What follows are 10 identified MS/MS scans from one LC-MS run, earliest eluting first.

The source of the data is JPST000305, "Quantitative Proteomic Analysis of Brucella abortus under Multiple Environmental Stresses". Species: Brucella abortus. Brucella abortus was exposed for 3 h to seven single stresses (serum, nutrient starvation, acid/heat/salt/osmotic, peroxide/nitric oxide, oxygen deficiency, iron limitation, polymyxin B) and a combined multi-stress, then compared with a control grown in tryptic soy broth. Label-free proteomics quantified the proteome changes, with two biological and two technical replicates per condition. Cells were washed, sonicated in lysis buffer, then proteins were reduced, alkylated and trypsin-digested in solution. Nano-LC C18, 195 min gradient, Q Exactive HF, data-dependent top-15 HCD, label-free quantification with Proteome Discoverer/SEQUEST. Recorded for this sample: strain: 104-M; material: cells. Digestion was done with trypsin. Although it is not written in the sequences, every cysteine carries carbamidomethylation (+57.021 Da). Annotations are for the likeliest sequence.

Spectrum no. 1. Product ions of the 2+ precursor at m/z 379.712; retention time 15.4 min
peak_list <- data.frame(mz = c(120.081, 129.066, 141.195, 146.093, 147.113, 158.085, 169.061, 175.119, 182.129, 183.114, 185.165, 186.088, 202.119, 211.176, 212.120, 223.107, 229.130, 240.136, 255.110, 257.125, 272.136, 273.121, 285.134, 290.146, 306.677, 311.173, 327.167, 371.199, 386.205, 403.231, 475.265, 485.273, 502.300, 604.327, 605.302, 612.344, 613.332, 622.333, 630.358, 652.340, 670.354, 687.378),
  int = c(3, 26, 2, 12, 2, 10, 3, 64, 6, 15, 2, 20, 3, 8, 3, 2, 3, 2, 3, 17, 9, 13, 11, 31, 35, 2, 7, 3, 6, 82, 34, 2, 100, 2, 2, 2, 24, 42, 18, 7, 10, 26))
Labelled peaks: 175.119 = y1; 290.146 = y2; 403.231 = y3; 502.300 = y4; 630.358 = y5; 687.378 = y6; 129.066 = b2; 257.125 = b3; 272.136 = y2-H2O; 273.121 = y2-NH3; 386.205 = y3-NH3; 485.273 = y4-NH3; 612.344 = y5-H2O; 613.332 = y5-NH3; 306.677 = y5-H2O 2+; 670.354 = y6-NH3; 229.130 = a3; 371.199 = precursor-NH3 2+; 186.088 = internal GQ
Likeliest peptide: AGQVIDR
P(correct): 99%
Intensity explained: 73%
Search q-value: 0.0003
Source protein: Succinate dehydrogenase flavoprotein subunit (sdhA, Q57AZ4)
Organism: Brucella abortus
Neutral mass: 757.409 Da
Order not shown by the fragments: none

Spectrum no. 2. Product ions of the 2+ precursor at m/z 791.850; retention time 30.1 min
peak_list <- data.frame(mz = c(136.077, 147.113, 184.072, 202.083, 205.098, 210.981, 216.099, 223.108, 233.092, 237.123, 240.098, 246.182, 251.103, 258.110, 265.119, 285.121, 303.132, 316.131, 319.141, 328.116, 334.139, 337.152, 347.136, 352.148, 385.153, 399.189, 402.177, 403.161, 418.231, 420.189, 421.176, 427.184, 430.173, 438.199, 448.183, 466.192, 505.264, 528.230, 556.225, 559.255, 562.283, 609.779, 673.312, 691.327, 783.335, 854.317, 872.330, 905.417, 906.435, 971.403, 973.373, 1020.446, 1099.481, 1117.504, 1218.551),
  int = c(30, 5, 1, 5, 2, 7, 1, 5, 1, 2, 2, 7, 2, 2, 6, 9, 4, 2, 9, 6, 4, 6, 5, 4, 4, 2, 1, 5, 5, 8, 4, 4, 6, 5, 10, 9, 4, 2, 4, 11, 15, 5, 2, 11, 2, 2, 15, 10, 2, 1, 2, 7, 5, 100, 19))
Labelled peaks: 147.113 = y1; 246.182 = y2; 418.231 = y4; 505.264 = y5; 562.283 = y6; 691.327 = y7; 905.417 = y9; 1020.446 = y10; 1117.504 = y11; 559.255 = y11 2+; 1218.551 = y12; 609.779 = y12 2+; 202.083 = b3; 466.192 = b5; 673.312 = y7-H2O; 184.072 = b3-H2O; 347.136 = b4-H2O; 448.183 = b5-H2O; 438.199 = a5; 783.335 = precursor-NH3 2+; 223.108 = internal SY-CO; 233.092 = internal SY-H2O; 237.123 = internal YT-CO; 251.103 = internal SY; 265.119 = internal YT; 328.116 = internal PDD; 334.139 = internal SYT-H2O; 352.148 = internal SYT; 427.184 = internal PDDV; 556.225 = internal PDDVE; 136.077 = Y immonium
Likeliest peptide: GGSYTPDDVEGSGDVK
P(correct): 99%
Intensity explained: 75%
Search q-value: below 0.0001
Source protein: 2-oxoglutarate dehydrogenase E1 component (sucA, Q57AX5)
Organism: Brucella abortus
Neutral mass: 1581.685 Da
Order not shown by the fragments: G1-S3, D8-V9, G13-D14

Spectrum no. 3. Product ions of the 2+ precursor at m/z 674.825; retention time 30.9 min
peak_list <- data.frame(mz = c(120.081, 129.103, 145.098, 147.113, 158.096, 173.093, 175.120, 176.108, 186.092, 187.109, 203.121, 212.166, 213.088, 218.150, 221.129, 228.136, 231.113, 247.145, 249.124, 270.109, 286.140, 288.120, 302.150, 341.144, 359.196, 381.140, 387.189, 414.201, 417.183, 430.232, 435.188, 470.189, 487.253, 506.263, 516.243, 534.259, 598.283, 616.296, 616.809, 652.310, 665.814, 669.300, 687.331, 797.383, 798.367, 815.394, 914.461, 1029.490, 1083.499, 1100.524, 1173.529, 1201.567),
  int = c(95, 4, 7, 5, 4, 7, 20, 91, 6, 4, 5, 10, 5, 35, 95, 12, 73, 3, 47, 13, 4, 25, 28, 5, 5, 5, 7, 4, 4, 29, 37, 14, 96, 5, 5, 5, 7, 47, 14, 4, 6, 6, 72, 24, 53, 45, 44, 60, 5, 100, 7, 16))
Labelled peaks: 147.113 = y1; 218.150 = y2; 430.232 = y4; 487.253 = y5; 616.296 = y6; 687.331 = y7; 815.394 = y8; 914.461 = y9; 1029.490 = y10; 1100.524 = y11; 1201.567 = y12; 249.124 = b2; 435.188 = b4; 534.259 = b5; 129.103 = y1-H2O; 598.283 = y6-H2O; 797.383 = y8-H2O; 798.367 = y8-NH3; 1083.499 = y11-NH3; 231.113 = b2-H2O; 302.150 = b3-H2O; 417.183 = b4-H2O; 516.243 = b5-H2O; 221.129 = a2; 506.263 = a5; 665.814 = precursor-H2O 2+; 145.098 = internal TA-CO; 173.093 = internal TA; 213.088 = internal PD; 228.136 = internal VQ; 270.109 = internal GPD; 286.140 = internal ADV; 288.120 = internal TAD; 341.144 = internal GPDA; 387.189 = internal TADV; 414.201 = internal ADVQ; 120.081 = F immonium
Likeliest peptide: FTADVQAEGPDAK
P(correct): 99%
Intensity explained: 85%
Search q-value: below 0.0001
Source protein: ATP-dependent helicase (BruAb1_1754, Q57BB2)
Organism: Brucella abortus
Neutral mass: 1347.635 Da
Order not shown by the fragments: P10-D11

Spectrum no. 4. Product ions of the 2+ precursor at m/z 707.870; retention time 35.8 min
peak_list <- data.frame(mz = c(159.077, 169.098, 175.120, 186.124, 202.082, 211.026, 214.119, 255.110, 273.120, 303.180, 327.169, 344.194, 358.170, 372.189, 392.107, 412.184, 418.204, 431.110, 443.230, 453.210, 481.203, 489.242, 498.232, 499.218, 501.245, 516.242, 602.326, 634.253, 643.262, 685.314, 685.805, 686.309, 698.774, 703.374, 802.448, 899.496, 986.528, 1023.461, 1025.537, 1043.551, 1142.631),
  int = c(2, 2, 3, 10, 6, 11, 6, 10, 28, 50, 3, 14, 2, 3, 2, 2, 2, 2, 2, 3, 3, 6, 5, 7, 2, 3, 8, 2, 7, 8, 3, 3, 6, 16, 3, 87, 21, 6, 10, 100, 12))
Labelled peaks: 175.120 = y1; 303.180 = y2; 418.204 = y3; 489.242 = y4; 602.326 = y5; 703.374 = y6; 802.448 = y7; 899.496 = y8; 986.528 = y9; 1043.551 = y10; 1142.631 = y11; 159.077 = b2; 273.120 = b3; 372.189 = b4; 516.242 = b6; 1025.537 = y10-H2O; 255.110 = b3-H2O; 412.184 = b5-NH3; 498.232 = b6-H2O; 499.218 = b6-NH3; 344.194 = a4; 186.124 = internal NV-CO; 202.082 = internal SN; 214.119 = internal NV; 358.170 = internal SNVG
Likeliest peptide: ASNVGSPVTLADQR
P(correct): 99%
Intensity explained: 87%
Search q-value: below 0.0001
Source protein: Septum site-determining protein MinD (minD, Q577D4)
Organism: Brucella abortus
Neutral mass: 1413.725 Da
Order not shown by the fragments: A1-S2

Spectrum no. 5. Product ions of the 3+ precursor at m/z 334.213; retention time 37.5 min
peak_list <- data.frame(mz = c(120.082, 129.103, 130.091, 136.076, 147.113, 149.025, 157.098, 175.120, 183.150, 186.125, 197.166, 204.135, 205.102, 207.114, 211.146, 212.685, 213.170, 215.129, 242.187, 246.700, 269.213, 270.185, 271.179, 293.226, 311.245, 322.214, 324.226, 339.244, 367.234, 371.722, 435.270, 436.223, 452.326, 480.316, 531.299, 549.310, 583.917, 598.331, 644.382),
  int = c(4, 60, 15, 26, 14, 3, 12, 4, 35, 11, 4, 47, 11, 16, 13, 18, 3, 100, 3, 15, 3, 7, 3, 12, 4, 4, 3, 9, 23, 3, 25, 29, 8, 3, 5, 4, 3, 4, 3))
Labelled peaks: 147.113 = y1; 204.135 = y2; 436.223 = y4; 549.310 = y5; 242.187 = b2; 339.244 = b3; 452.326 = b4; 129.103 = y1-H2O; 186.125 = y2-H2O; 531.299 = y5-H2O; 644.382 = y6-H2O; 435.270 = y8-H2O 2+; 322.214 = b3-NH3; 311.245 = a3
Likeliest peptide: LKPILTMGK
P(correct): 99%
Intensity explained: 40%
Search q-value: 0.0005
Source protein: Transcriptional regulator, TetR family (BruAb1_1377, Q57CC6)
Organism: Brucella abortus
Neutral mass: 999.617 Da
Order not shown by the fragments: L1-K2, T6-M7

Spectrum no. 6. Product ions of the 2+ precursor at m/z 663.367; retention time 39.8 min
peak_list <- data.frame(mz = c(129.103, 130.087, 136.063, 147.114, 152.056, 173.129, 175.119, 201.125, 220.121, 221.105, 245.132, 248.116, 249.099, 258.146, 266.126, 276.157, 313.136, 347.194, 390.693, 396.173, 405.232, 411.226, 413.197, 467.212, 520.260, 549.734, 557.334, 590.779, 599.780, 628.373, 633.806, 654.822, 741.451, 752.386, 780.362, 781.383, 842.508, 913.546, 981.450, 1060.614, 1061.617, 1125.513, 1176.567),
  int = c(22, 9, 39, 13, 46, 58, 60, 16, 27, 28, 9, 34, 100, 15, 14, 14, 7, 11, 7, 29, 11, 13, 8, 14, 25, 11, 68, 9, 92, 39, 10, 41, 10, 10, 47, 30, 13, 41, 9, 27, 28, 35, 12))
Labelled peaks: 147.114 = y1; 276.157 = y2; 347.194 = y3; 557.334 = y5; 628.373 = y6; 741.451 = y7; 842.508 = y8; 913.546 = y9; 1060.614 = y10; 266.126 = b2; 413.197 = b3; 129.103 = y1-H2O; 130.087 = y1-NH3; 258.146 = y2-H2O; 248.116 = b2-H2O; 249.099 = b2-NH3; 396.173 = b3-NH3; 467.212 = b4-NH3; 752.386 = b7-NH3; 411.226 = internal PLAE; 1061.617 = y10 isotope
Likeliest peptide: QHFATIAPLAEK
P(correct): 99%
Intensity explained: 46%
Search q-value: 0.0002
Source protein: ATP-dependent DNA helicase RecG (recG, Q577Y0)
Organism: Brucella abortus
Neutral mass: 1324.719 Da
Order not shown by the fragments: Q1-H2, P8-L9

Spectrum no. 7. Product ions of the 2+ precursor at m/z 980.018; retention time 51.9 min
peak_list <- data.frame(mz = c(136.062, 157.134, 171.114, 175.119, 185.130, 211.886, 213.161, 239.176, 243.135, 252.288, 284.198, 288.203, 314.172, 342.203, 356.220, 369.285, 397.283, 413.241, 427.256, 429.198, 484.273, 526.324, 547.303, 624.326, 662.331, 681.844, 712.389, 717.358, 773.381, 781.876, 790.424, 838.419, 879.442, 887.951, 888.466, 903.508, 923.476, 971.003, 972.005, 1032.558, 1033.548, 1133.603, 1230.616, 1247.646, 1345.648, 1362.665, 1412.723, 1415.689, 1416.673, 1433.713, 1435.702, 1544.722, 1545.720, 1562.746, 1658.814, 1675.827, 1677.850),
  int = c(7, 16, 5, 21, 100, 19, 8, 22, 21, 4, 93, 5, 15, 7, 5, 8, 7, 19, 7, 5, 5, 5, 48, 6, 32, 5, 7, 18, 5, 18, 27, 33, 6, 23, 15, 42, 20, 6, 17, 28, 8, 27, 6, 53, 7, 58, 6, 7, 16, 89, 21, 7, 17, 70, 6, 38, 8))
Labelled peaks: 175.119 = y1; 288.203 = y2; 547.303 = y4; 662.331 = y5; 790.424 = y6; 903.508 = y7; 1032.558 = y8; 1133.603 = y9; 1247.646 = y10; 624.326 = y10 2+; 1362.665 = y11; 681.844 = y11 2+; 1433.713 = y12; 717.358 = y12 2+; 1562.746 = y13; 781.876 = y13 2+; 1675.827 = y14; 838.419 = y14 2+; 887.951 = y15 2+; 923.476 = y16 2+; 185.130 = b2; 284.198 = b3; 397.283 = b4; 526.324 = b5; 712.389 = b7; 1412.723 = b13; 1230.616 = y10-NH3; 1345.648 = y11-NH3; 1415.689 = y12-H2O; 1416.673 = y12-NH3; 1544.722 = y13-H2O; 1545.720 = y13-NH3; 1658.814 = y14-NH3; 879.442 = y15-NH3 2+; 157.134 = a2; 369.285 = a4; 971.003 = precursor-H2O 2+; 171.114 = internal AV; 213.161 = internal VL; 243.135 = internal LE; 314.172 = internal LEA; 342.203 = internal VLE; 413.241 = internal AVLE; 429.198 = internal LEAD
Likeliest peptide: IAVLEADNTELKDQMLR
P(correct): 99%
Intensity explained: 88%
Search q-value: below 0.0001
Source protein: Protein GrpE (grpE, Q57FK5)
Organism: Brucella abortus
Neutral mass: 1958.021 Da
Order not shown by the fragments: Q14-M15

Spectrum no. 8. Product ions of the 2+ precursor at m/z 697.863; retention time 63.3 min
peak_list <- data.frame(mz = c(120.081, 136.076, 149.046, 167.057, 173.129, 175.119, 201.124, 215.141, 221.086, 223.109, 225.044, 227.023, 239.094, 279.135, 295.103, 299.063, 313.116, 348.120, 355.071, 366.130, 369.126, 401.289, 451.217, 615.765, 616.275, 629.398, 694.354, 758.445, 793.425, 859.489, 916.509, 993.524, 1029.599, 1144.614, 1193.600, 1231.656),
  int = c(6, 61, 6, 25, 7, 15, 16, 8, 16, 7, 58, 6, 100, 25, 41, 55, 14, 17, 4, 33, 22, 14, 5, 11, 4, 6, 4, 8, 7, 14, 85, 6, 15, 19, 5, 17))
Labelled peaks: 175.119 = y1; 401.289 = y3; 629.398 = y5; 758.445 = y6; 859.489 = y7; 916.509 = y8; 1029.599 = y9; 1144.614 = y10; 1231.656 = y11; 366.130 = b3; 348.120 = b3-H2O; 223.109 = a2; 136.076 = Y immonium
Likeliest peptide: YSDIGTELDLLR
P(correct): 99%
Intensity explained: 41%
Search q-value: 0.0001
Source protein: Inositol monophosphatase family protein (BruAb2_0208, Q579N3)
Organism: Brucella abortus
Neutral mass: 1393.711 Da
Order not shown by the fragments: L8-D9

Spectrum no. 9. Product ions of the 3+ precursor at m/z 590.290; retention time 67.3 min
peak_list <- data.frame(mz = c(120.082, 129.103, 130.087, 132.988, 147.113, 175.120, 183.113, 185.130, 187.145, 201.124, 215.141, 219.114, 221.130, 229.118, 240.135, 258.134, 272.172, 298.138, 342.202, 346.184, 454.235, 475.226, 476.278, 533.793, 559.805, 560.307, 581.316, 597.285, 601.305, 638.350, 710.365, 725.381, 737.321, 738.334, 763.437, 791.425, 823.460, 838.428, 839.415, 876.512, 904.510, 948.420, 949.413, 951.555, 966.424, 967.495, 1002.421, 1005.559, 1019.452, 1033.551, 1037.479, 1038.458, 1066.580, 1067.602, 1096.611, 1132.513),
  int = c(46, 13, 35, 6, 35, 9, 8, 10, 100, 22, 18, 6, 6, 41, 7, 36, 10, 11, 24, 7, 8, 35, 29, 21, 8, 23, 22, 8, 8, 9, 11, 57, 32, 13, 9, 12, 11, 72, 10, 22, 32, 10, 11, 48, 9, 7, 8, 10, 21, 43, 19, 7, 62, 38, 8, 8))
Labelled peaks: 175.120 = y1; 346.184 = y3; 475.226 = y4; 737.321 = y6; 966.424 = y8; 1037.479 = y9; 215.141 = b2; 948.420 = y8-H2O; 949.413 = y8-NH3; 1019.452 = y9-H2O; 454.235 = b5-H2O; 601.305 = b6-H2O; 187.145 = a2; 120.082 = F immonium
Likeliest peptide: TIADAFLAQTFDENGR
P(correct): 90%
Intensity explained: 27%
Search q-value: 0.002
Source protein: D-erythrulose-4-phosphate isomerase (eryI, Q9ZB26)
Organism: Brucella abortus
Neutral mass: 1767.848 Da
Order not shown by the fragments: T1-I2, A3-L7, Q9-T10, F11-D12, N14-G15

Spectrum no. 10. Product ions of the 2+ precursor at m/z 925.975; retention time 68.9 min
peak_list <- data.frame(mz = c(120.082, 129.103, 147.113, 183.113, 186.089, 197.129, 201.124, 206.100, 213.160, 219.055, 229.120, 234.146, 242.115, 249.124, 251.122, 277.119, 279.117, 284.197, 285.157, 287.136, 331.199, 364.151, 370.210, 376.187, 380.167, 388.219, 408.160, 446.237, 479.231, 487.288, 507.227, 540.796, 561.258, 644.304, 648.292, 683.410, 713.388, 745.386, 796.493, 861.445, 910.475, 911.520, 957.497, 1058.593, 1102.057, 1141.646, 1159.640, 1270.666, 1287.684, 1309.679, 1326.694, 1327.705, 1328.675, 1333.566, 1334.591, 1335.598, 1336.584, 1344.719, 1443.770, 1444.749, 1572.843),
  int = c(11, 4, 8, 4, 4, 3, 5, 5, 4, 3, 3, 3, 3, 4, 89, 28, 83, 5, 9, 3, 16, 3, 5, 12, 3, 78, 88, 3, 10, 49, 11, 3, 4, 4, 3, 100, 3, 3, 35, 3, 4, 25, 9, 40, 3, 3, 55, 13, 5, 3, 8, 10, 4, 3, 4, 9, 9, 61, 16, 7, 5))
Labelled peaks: 147.113 = y1; 234.146 = y2; 331.199 = y3; 388.219 = y4; 487.288 = y5; 683.410 = y7; 796.493 = y8; 911.520 = y9; 1058.593 = y10; 1159.640 = y11; 1287.684 = y12; 1344.719 = y13; 1572.843 = y15; 279.117 = b2; 408.160 = b3; 507.227 = b4; 129.103 = y1-H2O; 370.210 = y4-H2O; 1270.666 = y12-NH3; 1326.694 = y13-H2O; 1327.705 = y13-NH3; 713.388 = y14-H2O 2+; 251.122 = a2; 380.167 = a3; 479.231 = a4; 186.089 = internal GQ; 197.129 = internal PV; 201.124 = internal EV-CO; 229.120 = internal EV; 242.115 = internal GPS; 249.124 = internal TF; 277.119 = internal FE; 285.157 = internal VGQ; 287.136 = internal GQT; 364.151 = internal TFD; 376.187 = internal FEV; 120.082 = F immonium
Likeliest peptide: MFEVGQTFDLPVVGPSK
P(correct): 99%
Intensity explained: 88%
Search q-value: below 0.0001
Source protein: Saccharopine dehydrogenase family protein (BruAb1_0361, Q57F24)
Organism: Brucella abortus
Neutral mass: 1849.935 Da
Order not shown by the fragments: M1-F2, P11-V12